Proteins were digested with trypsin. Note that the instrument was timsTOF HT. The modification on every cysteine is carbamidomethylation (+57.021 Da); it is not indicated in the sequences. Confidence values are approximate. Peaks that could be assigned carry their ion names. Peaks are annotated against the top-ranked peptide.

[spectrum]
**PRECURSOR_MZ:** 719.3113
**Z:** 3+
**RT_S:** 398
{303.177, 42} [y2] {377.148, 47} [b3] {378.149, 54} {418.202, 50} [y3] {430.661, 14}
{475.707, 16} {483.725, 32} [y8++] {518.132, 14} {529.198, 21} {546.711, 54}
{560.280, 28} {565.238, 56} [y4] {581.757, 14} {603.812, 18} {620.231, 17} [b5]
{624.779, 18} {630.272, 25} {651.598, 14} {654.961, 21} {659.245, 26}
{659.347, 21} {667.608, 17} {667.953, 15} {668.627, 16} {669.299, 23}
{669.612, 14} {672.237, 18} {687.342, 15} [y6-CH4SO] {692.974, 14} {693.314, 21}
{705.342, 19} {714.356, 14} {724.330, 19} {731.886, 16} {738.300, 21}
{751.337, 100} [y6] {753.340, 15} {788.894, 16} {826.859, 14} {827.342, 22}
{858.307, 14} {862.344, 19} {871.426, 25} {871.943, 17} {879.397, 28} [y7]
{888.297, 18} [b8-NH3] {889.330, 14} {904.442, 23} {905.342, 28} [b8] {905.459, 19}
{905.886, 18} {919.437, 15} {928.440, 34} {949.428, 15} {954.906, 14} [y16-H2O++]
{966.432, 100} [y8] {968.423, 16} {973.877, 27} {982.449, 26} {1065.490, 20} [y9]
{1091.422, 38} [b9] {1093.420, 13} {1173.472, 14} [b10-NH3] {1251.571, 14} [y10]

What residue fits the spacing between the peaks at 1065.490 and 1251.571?
Delta = 186.081; match: tryptophan (W) (residue mass 186.079).

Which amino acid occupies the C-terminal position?
Arginine, R.

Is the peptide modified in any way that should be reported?
Yes. Present: oxidation on M15.

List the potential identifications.
DNFQDNGNWVSQSVM[Oxidation]DQR
Estimated confidence: 99%

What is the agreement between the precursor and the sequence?
Taking 719.3081 as the calculated m/z, the error equals +4.4 ppm.